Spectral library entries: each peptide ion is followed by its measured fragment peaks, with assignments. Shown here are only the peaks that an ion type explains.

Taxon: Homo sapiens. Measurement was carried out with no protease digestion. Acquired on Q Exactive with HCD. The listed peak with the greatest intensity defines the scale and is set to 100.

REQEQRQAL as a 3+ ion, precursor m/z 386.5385
84.045   40% immonium E-H2O
86.097   100% immonium L/I
101.071   13% immonium Q
102.055   18% immonium E
112.087   5% immonium R-NH3
132.102   37% y1
203.139   5% y2
268.139   4% b2-H2O
286.151   13% b2
405.205   3% b6-H2O(2+)
413.225   4% internal QRQ
414.210   45% b3
469.237   4% b7-H2O(2+)
469.725   9% b7-NH3(2+)
478.240   45% b7(2+)
487.300   9% y4
505.244   10% b8-NH3(2+)
513.757   37% b8(2+)
543.253   8% b4
598.334   5% y5-NH3
615.359   9% y5
Conf.: near certain, 99%

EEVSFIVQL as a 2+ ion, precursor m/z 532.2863
84.045   29% immonium E-H2O
86.097   100% immonium L/I
101.071   36% immonium Q
120.081   19% immonium F
132.102   45% y1
242.150   46% y2-H2O
243.134   45% y2-NH3
259.092   14% b2
260.160   26% y2
340.150   11% b3-H2O
348.191   13% internal SFI
427.181   10% b4-H2O
574.250   23% b5-H2O
592.263   12% b5
687.336   16% b6-H2O
705.343   22% b6
Conf.: near certain, 99%

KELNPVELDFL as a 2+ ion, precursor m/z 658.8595
120.081   100% immonium F
132.102   23% y1
229.119   9% internal VE
235.108   13% internal DF-CO
243.134   4% internal EL
263.103   8% internal DF
279.170   29% y2
326.171   6% internal PVE
358.159   6% internal ELD
371.229   5% b3
468.246   16% b4-NH3
485.273   10% b4
554.283   12% internal PVELD
681.393   13% b6
810.437   21% b7
923.520   9% b8
1038.548   64% b9
1185.619   10% b10
Conf.: near certain, 99%